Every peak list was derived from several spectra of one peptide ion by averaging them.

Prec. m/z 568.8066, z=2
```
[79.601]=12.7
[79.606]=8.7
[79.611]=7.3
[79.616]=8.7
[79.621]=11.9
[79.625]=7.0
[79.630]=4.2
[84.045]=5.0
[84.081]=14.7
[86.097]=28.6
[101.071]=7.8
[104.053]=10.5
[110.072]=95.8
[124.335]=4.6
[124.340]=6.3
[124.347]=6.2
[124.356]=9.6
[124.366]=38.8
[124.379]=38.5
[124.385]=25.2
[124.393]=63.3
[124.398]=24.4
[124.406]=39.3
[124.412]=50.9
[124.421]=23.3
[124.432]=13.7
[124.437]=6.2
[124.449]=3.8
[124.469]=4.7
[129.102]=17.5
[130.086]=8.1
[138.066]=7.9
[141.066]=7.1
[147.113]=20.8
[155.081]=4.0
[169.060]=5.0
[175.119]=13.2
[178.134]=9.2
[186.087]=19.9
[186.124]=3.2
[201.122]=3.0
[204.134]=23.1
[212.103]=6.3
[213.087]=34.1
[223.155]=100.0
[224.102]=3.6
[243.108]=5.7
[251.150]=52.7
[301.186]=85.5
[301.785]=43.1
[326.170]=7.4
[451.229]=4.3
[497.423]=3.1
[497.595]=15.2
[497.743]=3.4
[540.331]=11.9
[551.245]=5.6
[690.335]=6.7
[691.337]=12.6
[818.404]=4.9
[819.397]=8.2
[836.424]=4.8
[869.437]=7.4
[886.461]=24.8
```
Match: HIAELNGTPGK, confident
PTMs: none
Molecular formula: C49H81N15O16
Intensity explained: 43%
Protein match: Enolase (eno, P0A6P9)
Location: 133-143
Taxon: Escherichia coli
Peak annotations:
```
[79.601]=12.7 n/a
[79.606]=8.7 n/a
[79.611]=7.3 n/a
[79.616]=8.7 n/a
[79.621]=11.9 n/a
[79.625]=7.0 n/a
[79.630]=4.2 n/a
[84.045]=5.0 imm E-H2O
[84.081]=14.7 imm K-NH3
[86.097]=28.6 imm L/I
[101.071]=7.8 n/a
[104.053]=10.5 n/a
[110.072]=95.8 imm H
[124.335]=4.6 n/a
[124.340]=6.3 n/a
[124.347]=6.2 n/a
[124.356]=9.6 n/a
[124.366]=38.8 n/a
[124.379]=38.5 n/a
[124.385]=25.2 n/a
[124.393]=63.3 n/a
[124.398]=24.4 n/a
[124.406]=39.3 n/a
[124.412]=50.9 n/a
[124.421]=23.3 n/a
[124.432]=13.7 n/a
[124.437]=6.2 n/a
[124.449]=3.8 n/a
[124.469]=4.7 n/a
[129.102]=17.5 y(1)-H2O
[130.086]=8.1 y(1)-NH3
[138.066]=7.9 n/a
[141.066]=7.1 n/a
[147.113]=20.8 y(1)
[155.081]=4.0 n/a
[169.060]=5.0 n/a
[175.119]=13.2 n/a
[178.134]=9.2 n/a
[186.087]=19.9 n/a
[186.124]=3.2 y(2)-H2O
[201.122]=3.0 n/a
[204.134]=23.1 y(2)
[212.103]=6.3 n/a
[213.087]=34.1 n/a
[223.155]=100.0 a(2)
[224.102]=3.6 n/a
[243.108]=5.7 n/a
[251.150]=52.7 b(2)
[301.186]=85.5 y(3)
[301.785]=43.1 n/a
[326.170]=7.4 n/a
[451.229]=4.3 b(4)
[497.423]=3.1 n/a
[497.595]=15.2 n/a
[497.743]=3.4 n/a
[540.331]=11.9 n/a
[551.245]=5.6 n/a
[690.335]=6.7 n/a
[691.337]=12.6 n/a
[818.404]=4.9 n/a
[819.397]=8.2 b(8)-NH3
[836.424]=4.8 b(8)
[869.437]=7.4 y(9)-NH3
[886.461]=24.8 y(9)
```

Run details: Taxon: Escherichia coli. The method of fragmentation was HCD.